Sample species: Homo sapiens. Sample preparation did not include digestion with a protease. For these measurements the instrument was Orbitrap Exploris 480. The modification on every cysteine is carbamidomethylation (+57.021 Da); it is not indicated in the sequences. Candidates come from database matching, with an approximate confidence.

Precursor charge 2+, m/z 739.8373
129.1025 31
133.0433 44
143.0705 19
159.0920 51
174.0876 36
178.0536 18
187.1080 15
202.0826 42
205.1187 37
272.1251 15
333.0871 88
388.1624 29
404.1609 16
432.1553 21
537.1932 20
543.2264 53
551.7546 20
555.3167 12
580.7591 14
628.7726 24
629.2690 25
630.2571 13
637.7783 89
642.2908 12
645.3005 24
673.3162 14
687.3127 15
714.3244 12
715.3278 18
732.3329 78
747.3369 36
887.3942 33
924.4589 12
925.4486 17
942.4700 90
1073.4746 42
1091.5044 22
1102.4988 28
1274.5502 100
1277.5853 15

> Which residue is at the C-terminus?
S = serine.

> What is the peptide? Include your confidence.
NSWKESPLCGDVS, probability 99%

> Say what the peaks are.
{"205.12": "y2+", "537.19": "y5+", "747.34": "y7+", "1091.50": "y10+", "1277.59": "y11+", "202.08": "b2+", "388.16": "b3+", "645.30": "b5+", "732.33": "b6+", "942.47": "b8+", "1102.50": "b9+", "551.75": "b9++", "1274.55": "b11+", "637.78": "b11++", "687.31": "b12++", "187.11": "y2-H2O+", "714.32": "b6-H2O+", "924.46": "b8-H2O+", "925.45": "b8-NH3+", "628.77": "b11-H2O++", "629.27": "b11-NH3++", "174.09": "a2+", "272.13": "int. GDV", "333.09": "int. CGD", "432.16": "int. CGDV", "543.23": "int. PLCGD", "642.29": "int. PLCGDV", "133.04": "C(cam) immonium", "159.09": "W immonium"}

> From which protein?
Mucin-6 (MUC6, Q6W4X9), residues 1029 to 1041.

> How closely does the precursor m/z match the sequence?
The calculated m/z equals 739.8326; accordingly, the error equals +6.3 ppm.